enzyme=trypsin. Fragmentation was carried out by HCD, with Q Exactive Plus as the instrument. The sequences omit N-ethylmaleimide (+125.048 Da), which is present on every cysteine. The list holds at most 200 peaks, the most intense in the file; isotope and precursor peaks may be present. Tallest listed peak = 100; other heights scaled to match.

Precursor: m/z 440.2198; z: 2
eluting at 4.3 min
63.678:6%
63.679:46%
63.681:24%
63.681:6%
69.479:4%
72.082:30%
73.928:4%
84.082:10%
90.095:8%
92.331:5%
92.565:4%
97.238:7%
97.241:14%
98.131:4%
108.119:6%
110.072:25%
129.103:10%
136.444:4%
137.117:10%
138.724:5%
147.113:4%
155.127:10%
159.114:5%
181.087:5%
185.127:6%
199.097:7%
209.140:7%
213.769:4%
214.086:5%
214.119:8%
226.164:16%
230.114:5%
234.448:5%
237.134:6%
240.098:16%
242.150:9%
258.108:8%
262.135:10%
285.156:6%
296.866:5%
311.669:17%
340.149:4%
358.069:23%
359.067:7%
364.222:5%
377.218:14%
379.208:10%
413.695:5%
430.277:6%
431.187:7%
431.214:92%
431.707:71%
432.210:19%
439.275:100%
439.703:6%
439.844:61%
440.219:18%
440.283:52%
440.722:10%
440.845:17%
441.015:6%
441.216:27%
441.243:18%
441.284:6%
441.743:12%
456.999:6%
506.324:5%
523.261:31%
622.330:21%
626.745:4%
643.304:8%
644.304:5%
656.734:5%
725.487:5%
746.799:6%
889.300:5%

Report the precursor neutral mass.
From (m/z − 1.00728) × 2 we get 878.425 Da.

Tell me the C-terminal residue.
R = arginine.

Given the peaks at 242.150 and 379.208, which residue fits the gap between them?
The residue matching the gap of 137.058 is histidine (H), residue mass 137.059.

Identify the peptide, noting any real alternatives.
- QEVGSHGR[Label:13C(6)15N(4)] (high, 98%)

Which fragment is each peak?
72.08: imm V
110.07: imm H
185.13: y1+
230.11: a2+
240.10: b2-H2O+
242.15: y2+
258.11: b2+
262.14: y5++
311.67: y6++
340.15: b3-NH3+
379.21: y3+
431.21: precursor-H2O++
431.71: precursor-NH3++
432.21: precursor-NH3++ isotope
440.22: precursor++
440.72: precursor++ isotope
523.26: y5+
622.33: y6+

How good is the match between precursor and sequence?
Using the theoretical m/z of 440.2190, one obtains an error of +1.9 ppm.